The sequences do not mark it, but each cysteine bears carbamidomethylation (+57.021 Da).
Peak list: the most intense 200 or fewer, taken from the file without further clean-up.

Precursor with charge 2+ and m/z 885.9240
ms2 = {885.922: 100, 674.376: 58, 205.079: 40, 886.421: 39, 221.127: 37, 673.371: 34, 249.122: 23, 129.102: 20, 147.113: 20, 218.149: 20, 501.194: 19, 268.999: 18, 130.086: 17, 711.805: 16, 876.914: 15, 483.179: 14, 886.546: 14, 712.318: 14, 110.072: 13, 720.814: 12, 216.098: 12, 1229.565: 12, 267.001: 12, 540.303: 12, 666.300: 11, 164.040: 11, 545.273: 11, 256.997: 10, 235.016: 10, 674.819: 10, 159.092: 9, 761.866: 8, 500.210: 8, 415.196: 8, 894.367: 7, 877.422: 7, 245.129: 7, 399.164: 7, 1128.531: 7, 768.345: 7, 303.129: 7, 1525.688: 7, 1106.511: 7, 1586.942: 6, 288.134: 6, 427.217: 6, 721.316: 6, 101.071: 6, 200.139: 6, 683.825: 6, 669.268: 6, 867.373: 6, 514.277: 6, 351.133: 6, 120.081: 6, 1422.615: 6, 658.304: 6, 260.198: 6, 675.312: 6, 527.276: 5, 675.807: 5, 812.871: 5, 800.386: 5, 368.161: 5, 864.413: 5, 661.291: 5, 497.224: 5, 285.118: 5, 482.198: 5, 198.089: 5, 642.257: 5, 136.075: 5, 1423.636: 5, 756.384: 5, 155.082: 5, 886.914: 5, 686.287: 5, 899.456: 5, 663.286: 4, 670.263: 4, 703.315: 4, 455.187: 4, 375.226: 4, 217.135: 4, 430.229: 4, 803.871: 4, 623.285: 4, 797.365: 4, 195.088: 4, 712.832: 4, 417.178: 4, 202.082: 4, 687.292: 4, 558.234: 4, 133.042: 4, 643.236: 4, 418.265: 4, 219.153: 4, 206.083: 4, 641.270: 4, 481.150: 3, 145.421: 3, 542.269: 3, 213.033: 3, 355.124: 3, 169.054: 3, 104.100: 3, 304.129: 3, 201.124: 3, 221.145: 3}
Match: TFVGHTNDVLSCSIAK with a sodium ion in place of a proton (+21.982 Da) (unlocalised) (good)
Measured neutral mass: 1769.833 Da
Peak assignments: 110.072 imm H | 120.081 imm F | 129.102 y1-18 | 130.086 y1-17 | 133.042 imm C(cam) | 147.113 y1 | 200.139 y2-18 | 201.124 y2-17 | 218.149 y2 | 219.153 y2 13C | 221.127 a2 | 249.122 b2 | 418.265 y4 | 497.224 b9^2 | 514.277 a5 | 542.269 b5 | 674.819 y12-18^2 | 675.312 y12-17^2 | 683.825 y12^2 | 711.805 b13-18^2 | 720.814 b13^2 | 721.316 b13^2 13C | 761.866 y14^2 | 768.345 b14-18^2 | 803.871 b15-18^2 | 812.871 b15^2 | 876.914 p-18^2 | 877.422 p-18^2 13C | 885.922 p^2 | 886.421 p^2 13C | 894.367 b8 | 1106.511 b10 | 1128.531 y10 | 1229.565 y11 | 1422.615 b13-18 | 1423.636 y13

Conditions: Origin (species): Saccharomycopsis capsularis. The sample: strain: CBS7262; material: cells; time: vegetative growth, 3 days; medium: YPD agar. Proteolysis was carried out with trypsin. Measured on Q Exactive (HCD).